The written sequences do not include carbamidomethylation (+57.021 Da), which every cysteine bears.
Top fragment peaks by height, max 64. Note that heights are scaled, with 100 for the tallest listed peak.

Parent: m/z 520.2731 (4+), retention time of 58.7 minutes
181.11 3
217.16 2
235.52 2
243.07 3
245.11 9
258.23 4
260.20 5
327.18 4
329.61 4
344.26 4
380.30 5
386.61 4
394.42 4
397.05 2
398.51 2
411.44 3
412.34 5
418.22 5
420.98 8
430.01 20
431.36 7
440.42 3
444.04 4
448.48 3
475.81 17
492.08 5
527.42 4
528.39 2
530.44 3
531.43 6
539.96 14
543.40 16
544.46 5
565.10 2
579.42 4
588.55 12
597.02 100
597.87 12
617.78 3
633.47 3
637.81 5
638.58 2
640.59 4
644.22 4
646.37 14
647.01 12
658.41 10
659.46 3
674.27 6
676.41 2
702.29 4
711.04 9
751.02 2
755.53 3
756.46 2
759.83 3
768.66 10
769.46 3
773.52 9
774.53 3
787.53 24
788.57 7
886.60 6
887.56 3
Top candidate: MKGLIDEVNQDFTGRINK
Reliability: 0.99
Modified residues: none
Chemical formula: C89H148N26O29S
Theoretical neutral mass: 2077.0626 Da
Bonds covered: 8 of 17
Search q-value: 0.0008
Stretches of unproven order: M1-K2, G3-I5, D11-G14, R15-K18
Fragment assignments: b2 at 260.20 | b4-H2O at 412.34 | y8++ at 475.81 | y4 at 530.44 | y9++ at 539.96 | b5 at 543.40 | b5 iso1 at 544.46 | y10++ at 597.02 | y11++ at 646.37 | b6 at 658.41 | b6 iso1 at 659.46 | y12++ at 711.04 | y13++ at 768.66 | b7 at 787.53 | b7 iso1 at 788.57 | b8 at 886.60 | b8 iso1 at 887.56

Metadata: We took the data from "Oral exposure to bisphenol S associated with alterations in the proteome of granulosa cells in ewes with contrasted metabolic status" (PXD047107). The sample analysed here came from Ovis aries. Sample conditions: strain: Ile-de-France; material: granulosa cells from preovulatory follicles; fraction: gel band 2. The protease used was trypsin. MS used: LTQ Orbitrap Velos. The fragment scans are low resolution (about ±0.5 m/z).